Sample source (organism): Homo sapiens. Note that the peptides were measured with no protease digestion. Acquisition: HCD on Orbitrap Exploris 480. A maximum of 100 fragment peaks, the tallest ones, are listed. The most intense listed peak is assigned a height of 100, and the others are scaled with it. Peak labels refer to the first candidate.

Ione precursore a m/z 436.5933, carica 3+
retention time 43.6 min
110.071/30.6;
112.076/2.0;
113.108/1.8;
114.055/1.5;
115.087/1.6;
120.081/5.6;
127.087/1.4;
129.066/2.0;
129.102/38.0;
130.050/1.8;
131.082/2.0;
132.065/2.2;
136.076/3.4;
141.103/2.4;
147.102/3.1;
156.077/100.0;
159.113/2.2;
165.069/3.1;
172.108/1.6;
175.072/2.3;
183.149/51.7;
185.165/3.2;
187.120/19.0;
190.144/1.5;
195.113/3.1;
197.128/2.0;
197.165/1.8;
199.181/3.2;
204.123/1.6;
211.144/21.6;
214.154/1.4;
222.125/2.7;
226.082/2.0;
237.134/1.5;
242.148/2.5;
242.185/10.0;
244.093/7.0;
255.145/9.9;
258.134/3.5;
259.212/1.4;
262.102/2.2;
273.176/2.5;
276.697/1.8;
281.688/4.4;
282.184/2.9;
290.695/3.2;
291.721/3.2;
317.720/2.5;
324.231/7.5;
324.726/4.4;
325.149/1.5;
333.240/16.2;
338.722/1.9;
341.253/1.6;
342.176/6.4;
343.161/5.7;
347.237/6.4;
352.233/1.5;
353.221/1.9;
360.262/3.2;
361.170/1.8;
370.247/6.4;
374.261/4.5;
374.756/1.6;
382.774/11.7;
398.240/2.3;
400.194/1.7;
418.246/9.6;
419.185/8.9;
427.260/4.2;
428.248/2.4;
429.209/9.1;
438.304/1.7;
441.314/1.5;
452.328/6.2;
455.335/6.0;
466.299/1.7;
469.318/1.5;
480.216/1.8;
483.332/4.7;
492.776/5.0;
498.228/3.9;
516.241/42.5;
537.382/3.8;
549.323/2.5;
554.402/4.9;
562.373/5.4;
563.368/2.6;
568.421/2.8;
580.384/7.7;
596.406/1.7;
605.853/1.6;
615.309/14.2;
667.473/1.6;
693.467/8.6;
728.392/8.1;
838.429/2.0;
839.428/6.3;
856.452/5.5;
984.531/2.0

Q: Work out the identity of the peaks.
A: y1 +H (156.077); y2 +V (255.145); y3 +S (342.176); y4 +S (429.209); y5 +S (516.241); y6 +V (615.309); y7 +L (728.392); y8 +Q (856.452); y9++ +K (492.776); y10++ +L (549.323); y11++ +I (605.853); b2 +PI (211.144); b3 +L (324.231); b4 +K (452.328); b5 +Q (580.384); b5++ (290.695); b6 +L (693.467); b6++ (347.237); y2-H2O (237.134); y5-H2O (498.228); y8-NH3 (839.428); b5-H2O (562.373); b5-H2O++ (281.688); b5-NH3++ (282.184); b6-NH3++ (338.722); a2 (183.149); internal SS (175.072); internal QL-CO (214.154); internal QL (242.148); internal LK (242.185); internal SSS-H2O (244.093); internal SSS (262.102); internal VSSS (361.170); internal LKQ (370.247); internal QLVS (428.248); internal ILKQ (483.332); H immonium (110.071)

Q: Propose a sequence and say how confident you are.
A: PILKQLVSSSVH
Match confidence: 0.99

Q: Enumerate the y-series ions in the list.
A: y1, y2, y3, y4, y5, y6, y7, y8, y9, y10 and y11.